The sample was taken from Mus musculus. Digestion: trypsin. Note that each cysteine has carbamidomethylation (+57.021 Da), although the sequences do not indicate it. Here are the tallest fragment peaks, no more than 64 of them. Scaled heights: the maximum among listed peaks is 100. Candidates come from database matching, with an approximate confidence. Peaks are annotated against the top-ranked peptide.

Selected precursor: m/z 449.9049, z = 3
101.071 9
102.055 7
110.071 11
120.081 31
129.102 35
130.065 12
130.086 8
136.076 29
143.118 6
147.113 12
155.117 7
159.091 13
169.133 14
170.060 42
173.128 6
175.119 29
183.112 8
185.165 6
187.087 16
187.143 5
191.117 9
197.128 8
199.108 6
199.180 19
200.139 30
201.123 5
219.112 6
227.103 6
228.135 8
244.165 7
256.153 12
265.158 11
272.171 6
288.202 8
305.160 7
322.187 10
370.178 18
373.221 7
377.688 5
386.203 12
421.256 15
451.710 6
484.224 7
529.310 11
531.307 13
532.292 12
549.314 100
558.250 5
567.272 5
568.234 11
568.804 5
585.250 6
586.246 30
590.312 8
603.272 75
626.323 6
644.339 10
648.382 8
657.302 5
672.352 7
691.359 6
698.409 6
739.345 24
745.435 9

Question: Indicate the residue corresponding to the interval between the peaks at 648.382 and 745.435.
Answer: A residue mass of 97.053, that of proline (P), matches the observed gap of 97.053.

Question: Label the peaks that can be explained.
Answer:
- 101.071: Imm-Q
- 120.081: Imm-F
- 175.119: y1
- 227.103: b2-NH3
- 305.160: y2-NH3
- 322.187: y2
- 373.221: y6++
- 421.256: y3
- 531.307: y4-H2O
- 532.292: y4-NH3
- 549.314: y4
- 586.246: b6-NH3
- 603.272: b6
- 648.382: y5
- 745.435: y6

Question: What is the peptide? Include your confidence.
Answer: KDGTSNPVQVFR
Conf.: 99%
Other contenders: none found

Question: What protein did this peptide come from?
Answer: Cadherin-related family member 2 (Cdhr2, E9Q7P9), residues 975 to 986.

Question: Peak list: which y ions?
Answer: y1, y2, y3, y4, y5 and y6.

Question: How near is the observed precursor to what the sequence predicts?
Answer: Theoretical m/z 449.9054; mass error -1.0 ppm.